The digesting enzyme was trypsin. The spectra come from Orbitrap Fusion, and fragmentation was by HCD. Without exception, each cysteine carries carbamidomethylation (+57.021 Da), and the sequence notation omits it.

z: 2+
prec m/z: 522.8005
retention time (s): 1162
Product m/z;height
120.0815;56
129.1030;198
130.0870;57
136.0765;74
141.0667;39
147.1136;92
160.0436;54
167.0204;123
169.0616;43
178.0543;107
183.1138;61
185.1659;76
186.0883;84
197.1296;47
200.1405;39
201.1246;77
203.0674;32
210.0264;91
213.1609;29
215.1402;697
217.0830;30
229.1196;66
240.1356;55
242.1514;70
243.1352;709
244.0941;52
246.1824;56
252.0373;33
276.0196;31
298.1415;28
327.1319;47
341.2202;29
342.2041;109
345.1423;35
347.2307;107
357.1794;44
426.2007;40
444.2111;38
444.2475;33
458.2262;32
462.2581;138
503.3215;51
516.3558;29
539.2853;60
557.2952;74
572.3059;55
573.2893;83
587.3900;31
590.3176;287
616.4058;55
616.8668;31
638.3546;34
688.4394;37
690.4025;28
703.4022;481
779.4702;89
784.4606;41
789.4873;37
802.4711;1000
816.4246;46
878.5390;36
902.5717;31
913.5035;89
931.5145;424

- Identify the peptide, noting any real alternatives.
  - IEVIQDTVK (very strong, 99%)

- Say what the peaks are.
  y1-H2O (129.1030); y1-NH3 (130.0870); y1 (147.1136); TV-H2O internal (183.1138); VI-CO internal (185.1659); TV internal (201.1246); VI internal (213.1609); a2 (215.1402); DT internal (217.0830); EV internal (229.1196); IQ internal (242.1514); b2 (243.1352); QD internal (244.0941); y2 (246.1824); QDT-H2O internal (327.1319); VIQ internal (341.2202); b3 (342.2041); QDT internal (345.1423); y3 (347.2307); IQD internal (357.1794); QDTV internal (444.2111); y4-H2O (444.2475); IQDT internal (458.2262); y4 (462.2581); y5-H2O (572.3059); y5-NH3 (573.2893); y5 (590.3176); y6 (703.4022); y7-H2O (784.4606); y7 (802.4711); y8-H2O (913.5035); y8 (931.5145)

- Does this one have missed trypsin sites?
  Zero.